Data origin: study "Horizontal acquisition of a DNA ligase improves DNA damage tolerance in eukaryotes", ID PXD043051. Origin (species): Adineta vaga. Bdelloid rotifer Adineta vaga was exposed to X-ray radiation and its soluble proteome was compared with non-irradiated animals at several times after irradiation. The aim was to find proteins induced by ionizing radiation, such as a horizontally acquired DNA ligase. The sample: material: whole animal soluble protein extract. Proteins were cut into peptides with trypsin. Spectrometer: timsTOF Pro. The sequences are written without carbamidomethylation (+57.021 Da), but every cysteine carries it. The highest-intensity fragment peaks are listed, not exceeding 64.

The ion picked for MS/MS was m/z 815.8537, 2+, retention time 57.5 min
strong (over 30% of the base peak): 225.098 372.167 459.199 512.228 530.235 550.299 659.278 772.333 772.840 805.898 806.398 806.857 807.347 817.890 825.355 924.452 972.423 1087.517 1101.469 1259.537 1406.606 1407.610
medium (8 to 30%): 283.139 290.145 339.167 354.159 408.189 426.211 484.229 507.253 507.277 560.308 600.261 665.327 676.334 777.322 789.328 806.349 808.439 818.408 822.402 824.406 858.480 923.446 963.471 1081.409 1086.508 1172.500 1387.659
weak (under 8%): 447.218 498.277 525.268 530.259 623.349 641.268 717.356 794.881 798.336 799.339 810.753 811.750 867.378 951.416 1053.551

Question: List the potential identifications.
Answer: SHFSAEFCDFIDR - 99%

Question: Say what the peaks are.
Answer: 290.145 y2; 550.299 y4; 665.327 y5; 825.355 y6; 972.423 y7; 1101.469 y8; 1172.500 y9; 1259.537 y10; 1406.606 y11; 772.333 y12^2+; 225.098 b2; 372.167 b3; 459.199 b4; 530.235 b5; 659.278 b6; 806.349 b7; 1081.409 b9; 354.159 b3-H2O; 512.228 b5-H2O; 641.268 b6-H2O; 807.347 parent-NH3^2+; 772.840 y12^2+ M+1; 1407.610 y11 M+1

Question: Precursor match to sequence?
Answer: Since the calculated m/z is 815.8514, the error works out to +2.9 ppm.